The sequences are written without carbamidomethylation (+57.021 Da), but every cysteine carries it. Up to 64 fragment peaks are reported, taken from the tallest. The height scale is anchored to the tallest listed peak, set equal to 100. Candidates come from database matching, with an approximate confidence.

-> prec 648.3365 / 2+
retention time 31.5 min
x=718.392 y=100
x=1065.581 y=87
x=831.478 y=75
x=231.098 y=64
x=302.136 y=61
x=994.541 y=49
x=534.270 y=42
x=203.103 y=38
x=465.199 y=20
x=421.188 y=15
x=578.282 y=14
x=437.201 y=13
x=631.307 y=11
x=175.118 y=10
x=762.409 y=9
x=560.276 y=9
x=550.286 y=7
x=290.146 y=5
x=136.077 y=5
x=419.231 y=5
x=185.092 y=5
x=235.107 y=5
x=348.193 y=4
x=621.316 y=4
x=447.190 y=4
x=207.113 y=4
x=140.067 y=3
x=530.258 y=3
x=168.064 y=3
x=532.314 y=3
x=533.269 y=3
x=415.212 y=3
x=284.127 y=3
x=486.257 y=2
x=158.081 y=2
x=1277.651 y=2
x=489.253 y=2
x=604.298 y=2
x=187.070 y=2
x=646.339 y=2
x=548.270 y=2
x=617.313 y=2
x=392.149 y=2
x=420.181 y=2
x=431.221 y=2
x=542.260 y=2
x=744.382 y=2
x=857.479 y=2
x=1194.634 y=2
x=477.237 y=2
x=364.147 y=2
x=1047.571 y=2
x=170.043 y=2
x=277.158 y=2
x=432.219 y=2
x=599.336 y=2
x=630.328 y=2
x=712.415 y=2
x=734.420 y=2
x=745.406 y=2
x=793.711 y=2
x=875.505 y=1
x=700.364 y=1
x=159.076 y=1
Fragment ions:
175.118  y1 +R
290.146  y2 +D
421.188  y3 +M
534.270  y4 +L
718.392  y6 +AI
831.478  y7 +L
994.541  y8 +Y
1065.581  y9 +A
1194.634  y10 +E
231.098  b2 +TE
302.136  b3 +A
465.199  b4 +Y
578.282  b5 +L
762.409  b7 +AI
630.328  y5-NH3
1047.571  y9-H2O
284.127  b3-H2O
447.190  b4-H2O
560.276  b5-H2O
631.307  b6-H2O
857.479  b8-H2O
203.103  a2
437.201  a4
550.286  a5
207.113  int(AY-CO)
235.107  int(AY)
277.158  int(YL)
348.193  int(AYL)
419.231  int(AYLA)
477.237  int(EAYL)
136.077  immonium Y
Rank 1: TEAYLAILMDR - 0.99
Mods: none | Calculated mass: 1294.6591 Da | Bond coverage: 9 of 10 | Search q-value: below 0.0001 | Precursor neutral mass: 1294.658 Da

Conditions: Sample conditions: organism: Schwanniomyces etchellsii; strain: CECT 11406; material: yeast cells. Peptides were produced with trypsin as the protease. MS/MS acquired on TripleTOF 6600+.